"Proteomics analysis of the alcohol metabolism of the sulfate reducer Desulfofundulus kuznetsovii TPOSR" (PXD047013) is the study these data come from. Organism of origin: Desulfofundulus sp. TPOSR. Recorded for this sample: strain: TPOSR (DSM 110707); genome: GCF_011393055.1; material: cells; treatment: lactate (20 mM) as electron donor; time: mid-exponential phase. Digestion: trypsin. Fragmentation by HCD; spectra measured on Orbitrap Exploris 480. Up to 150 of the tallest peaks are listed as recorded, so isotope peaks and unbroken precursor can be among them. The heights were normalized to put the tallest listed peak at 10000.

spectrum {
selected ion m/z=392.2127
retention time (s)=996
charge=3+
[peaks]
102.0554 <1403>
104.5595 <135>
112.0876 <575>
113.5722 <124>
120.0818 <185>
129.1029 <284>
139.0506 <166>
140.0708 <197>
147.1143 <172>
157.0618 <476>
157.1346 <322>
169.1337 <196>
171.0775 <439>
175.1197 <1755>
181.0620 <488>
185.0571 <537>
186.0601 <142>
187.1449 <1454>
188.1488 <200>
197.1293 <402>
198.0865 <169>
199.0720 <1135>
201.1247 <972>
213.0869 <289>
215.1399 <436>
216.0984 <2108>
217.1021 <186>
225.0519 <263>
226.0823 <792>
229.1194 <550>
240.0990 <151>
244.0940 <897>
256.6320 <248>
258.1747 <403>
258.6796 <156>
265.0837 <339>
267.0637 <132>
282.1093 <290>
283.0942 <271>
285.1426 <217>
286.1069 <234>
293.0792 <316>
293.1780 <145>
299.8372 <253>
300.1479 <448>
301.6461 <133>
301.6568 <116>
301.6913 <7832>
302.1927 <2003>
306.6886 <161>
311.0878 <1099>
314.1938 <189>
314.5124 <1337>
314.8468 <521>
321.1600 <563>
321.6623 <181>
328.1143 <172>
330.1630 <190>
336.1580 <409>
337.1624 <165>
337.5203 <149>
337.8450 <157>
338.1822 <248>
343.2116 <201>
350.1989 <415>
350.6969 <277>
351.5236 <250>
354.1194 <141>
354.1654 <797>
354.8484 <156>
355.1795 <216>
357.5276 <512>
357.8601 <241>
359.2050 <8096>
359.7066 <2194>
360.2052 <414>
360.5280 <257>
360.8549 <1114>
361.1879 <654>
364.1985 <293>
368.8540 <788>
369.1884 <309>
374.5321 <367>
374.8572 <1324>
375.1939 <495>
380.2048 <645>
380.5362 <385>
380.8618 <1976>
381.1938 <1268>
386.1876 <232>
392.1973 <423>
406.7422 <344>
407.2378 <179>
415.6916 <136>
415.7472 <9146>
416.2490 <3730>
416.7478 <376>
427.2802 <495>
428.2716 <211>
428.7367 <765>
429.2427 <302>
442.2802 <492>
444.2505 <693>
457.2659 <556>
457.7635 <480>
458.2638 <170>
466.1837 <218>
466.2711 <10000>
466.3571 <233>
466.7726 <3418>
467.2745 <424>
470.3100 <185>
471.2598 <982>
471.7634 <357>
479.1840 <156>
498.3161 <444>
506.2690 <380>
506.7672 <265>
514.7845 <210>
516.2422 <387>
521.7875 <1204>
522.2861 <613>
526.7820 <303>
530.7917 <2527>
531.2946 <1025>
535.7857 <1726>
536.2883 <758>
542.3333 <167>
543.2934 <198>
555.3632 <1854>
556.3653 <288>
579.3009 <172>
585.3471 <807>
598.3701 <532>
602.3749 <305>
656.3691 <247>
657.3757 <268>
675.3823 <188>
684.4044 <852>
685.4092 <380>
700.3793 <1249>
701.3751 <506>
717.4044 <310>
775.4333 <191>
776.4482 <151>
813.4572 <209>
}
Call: NETLDSALRR
Chance of being right: 0.99
Elemental formula: C47H83N17O18; Monoisotopic mass: 1173.6102 Da; Precursor error: +5.2 ppm; Bond coverage: 7 of 9; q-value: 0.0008; Measured neutral mass: 1173.616 Da; Order taken from the database: A7-R9
Identified fragments: 175.1197 y1, 258.1747 y4++, 602.3749 y5, 301.6913 y5++, 717.4044 y6, 359.2050 y6++, 415.7472 y7++, 466.2711 y8++, 530.7917 y9++, 244.0940 b2, 314.1938 y2-NH3, 427.2802 y3-NH3, 498.3161 y4-NH3, 585.3471 y5-NH3, 293.1780 y5-NH3++, 700.3793 y6-NH3, 350.1989 y6-H2O++, 813.4572 y7-NH3, 406.7422 y7-H2O++, 407.2378 y7-NH3++, 457.2659 y8-H2O++, 521.7875 y9-H2O++, 226.0823 b2-H2O, 328.1143 b3-NH3, 216.0984 a2, 187.1449 int TL-CO, 197.1293 int TL-H2O, 201.1247 int LD-CO, 215.1399 int TL, 229.1194 int LD, 102.0554 imm. E, 112.0876 imm. R-NH3, 188.1488 int TL-CO 13C, 217.1021 a2 13C, 302.1927 y5++ 13C, 350.6969 y6-H2O++ 13C, 359.7066 y6++ 13C, 360.2052 y6++ 13C2, 416.2490 y7++ 13C, 416.7478 y7++ 13C2, 457.7635 y8-H2O++ 13C, 458.2638 y8-H2O++ 13C2, 466.7726 y8++ 13C, 467.2745 y8++ 13C2, 522.2861 y9-H2O++ 13C, 531.2946 y9++ 13C